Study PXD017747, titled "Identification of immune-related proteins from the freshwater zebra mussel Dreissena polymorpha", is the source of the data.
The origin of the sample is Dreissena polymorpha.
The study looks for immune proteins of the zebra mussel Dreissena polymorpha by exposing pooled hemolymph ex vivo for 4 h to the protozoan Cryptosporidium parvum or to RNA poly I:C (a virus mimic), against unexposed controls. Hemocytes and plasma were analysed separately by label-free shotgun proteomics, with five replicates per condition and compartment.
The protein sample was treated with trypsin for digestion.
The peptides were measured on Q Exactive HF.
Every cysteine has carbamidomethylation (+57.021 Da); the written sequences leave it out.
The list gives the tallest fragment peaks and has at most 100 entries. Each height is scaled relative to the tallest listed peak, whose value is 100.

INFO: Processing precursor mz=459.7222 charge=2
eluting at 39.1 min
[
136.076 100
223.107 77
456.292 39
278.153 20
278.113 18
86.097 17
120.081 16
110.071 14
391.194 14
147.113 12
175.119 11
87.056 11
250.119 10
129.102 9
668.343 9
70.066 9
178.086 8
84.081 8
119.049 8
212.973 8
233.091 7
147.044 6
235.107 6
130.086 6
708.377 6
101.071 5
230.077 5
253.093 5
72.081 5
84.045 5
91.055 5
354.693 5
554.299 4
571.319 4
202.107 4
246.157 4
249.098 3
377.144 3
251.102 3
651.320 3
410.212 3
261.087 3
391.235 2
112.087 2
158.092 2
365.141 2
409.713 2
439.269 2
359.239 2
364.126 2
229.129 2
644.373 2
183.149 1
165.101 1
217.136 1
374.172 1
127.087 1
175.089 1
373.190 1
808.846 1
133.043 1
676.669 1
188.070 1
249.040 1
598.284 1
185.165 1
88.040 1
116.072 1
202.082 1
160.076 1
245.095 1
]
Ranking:
1. SYNYIMK [99%]
Modifications: none | Chemical formula: C42H63N9O12S | Precursor mass error: -2.0 ppm | Bond coverage: 5 of 6 | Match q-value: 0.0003 | Observed mass: 917.430 Da
What each peak is:
m/z 147.113: y1+ +K
m/z 278.153: y2+ +M
m/z 391.235: y3+ +I
m/z 554.299: y4+ +Y
m/z 668.343: y5+ +N
m/z 251.102: b2+ +SY
m/z 365.141: b3+ +N
m/z 129.102: y1-H2O+
m/z 130.086: y1-NH3+
m/z 651.320: y5-NH3+
m/z 233.091: b2-H2O+
m/z 223.107: a2+
m/z 391.194: internal NYI
m/z 84.081: K-NH3 immonium
m/z 86.097: L/I immonium
m/z 87.056: N immonium
m/z 136.076: Y immonium
Looks chimeric with: YNDFQHDPLAR (3+), giving y1+ 175.119, y2+ 246.157, b2+ 278.113, y3+ 359.239, y4+ 456.292, y5+ 571.319, y6+ 708.377